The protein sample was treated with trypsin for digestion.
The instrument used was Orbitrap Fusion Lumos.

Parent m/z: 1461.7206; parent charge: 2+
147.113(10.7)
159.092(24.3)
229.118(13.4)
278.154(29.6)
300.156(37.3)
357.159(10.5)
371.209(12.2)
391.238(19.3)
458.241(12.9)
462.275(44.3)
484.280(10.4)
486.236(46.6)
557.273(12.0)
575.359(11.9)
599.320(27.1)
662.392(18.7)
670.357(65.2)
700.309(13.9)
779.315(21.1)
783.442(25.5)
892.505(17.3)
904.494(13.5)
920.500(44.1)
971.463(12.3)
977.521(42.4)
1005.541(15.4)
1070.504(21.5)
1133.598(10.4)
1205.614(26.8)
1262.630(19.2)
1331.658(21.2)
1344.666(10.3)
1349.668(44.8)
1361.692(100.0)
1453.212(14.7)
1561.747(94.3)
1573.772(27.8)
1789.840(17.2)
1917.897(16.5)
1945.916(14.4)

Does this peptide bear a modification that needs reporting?
Nope.

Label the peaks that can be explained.
ion	m/z
y1+	147.113
y2+	278.154
y3+	391.238
y4+	462.275
y5+	575.359
y6+	662.392
y8+	904.494
y9+	1005.541
y10+	1133.598
y12+	1361.692
y14+	1573.772
y18+	1945.916
y20++	1070.504
b2+	229.118
b3+	300.156
b4+	486.236
b5+	599.320
b6+	670.357
b7+	783.442
b8+	920.500
b9+	977.521
b11+	1205.614
b12+	1262.630
b13+	1349.668
b15+	1561.747
b17+	1789.840
b18+	1917.897
y12-NH3+	1344.666
b13-H2O+	1331.658
a4+	458.241
a8+	892.505
precursor-NH3++	1453.212
PMQ internal	357.159
LAW internal	371.209
PMQTNQ internal	700.309
Imm-W	159.092

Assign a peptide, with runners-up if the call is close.
DLAWIALHGPMGSPDPMQTNQSIAIMK [very high]

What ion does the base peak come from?
mz=1361.692; ion=y12+; description=the last 12 residues (PMQTNQSIAIMK), charge 1+

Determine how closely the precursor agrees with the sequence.
The computed m/z is 1461.7192; the error is therefore +1.0 ppm.

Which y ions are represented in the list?
y1, y2, y3, y4, y5, y6, y8, y9, y10, y12, y14, y18 and y20.

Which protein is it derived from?
CARDB domain-containing protein (PIOMA14_I_1237, A0A0S3UJS1), residues 375 to 401 (not unique: other genes encoding it, 10).